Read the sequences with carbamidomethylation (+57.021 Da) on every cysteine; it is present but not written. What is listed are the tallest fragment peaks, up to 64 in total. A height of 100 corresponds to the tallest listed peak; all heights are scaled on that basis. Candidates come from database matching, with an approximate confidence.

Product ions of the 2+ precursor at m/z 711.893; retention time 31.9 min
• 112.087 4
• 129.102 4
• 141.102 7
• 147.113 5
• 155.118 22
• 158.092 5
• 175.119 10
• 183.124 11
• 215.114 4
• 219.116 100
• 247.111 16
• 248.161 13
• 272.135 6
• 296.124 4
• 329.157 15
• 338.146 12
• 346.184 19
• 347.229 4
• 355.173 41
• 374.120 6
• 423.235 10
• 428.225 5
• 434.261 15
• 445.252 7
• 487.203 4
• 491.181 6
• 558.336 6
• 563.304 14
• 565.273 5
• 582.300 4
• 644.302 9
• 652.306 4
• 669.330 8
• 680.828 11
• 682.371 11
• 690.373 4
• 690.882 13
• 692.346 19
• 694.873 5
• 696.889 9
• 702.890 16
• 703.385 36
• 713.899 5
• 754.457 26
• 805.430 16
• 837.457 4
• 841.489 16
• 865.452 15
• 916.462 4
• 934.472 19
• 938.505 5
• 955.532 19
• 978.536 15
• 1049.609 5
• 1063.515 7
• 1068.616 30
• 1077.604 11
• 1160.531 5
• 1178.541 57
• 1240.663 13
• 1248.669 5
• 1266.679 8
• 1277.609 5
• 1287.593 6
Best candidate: [Delta:H(2)C(2)]-RGDINSPVLVGGGR - 85%
Calculated mass: 1421.7739 Da; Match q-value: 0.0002; Neutral mass: 1421.771 Da; Stretches of unproven order: G2-D3, P7-V8
Identified fragments: R-17 immonium = 112.087; y1-17 = 158.092; y1 = 175.119; b1 = 183.124; y2-17 = 215.114; y3-17 = 272.135; y4-17 = 329.157; b3-17 = 338.146; y4 = 346.184; b3 = 355.173; y5-17 = 428.225; y5 = 445.252; y6 = 558.336; b5-17 = 565.273; b5 = 582.300; b6-17 = 652.306; b6 = 669.330; parent-18(2+) = 702.890; parent-17(2+) = 703.385; y8 = 754.457; a8 = 837.457; y9 = 841.489; b8 = 865.452; y10-17 = 938.505; y10 = 955.532; b9 = 978.536; a10 = 1049.609; y11 = 1068.616; b10 = 1077.604; y13 = 1240.663; b13 = 1248.669

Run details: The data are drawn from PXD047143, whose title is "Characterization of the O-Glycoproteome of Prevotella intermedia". This sample is of Prevotella intermedia ATCC 25611 = DSM 20706 origin. Recorded for this sample: strain: ATCC 25611. Peptides were generated by digestion with trypsin. Data acquired on Orbitrap Fusion Lumos.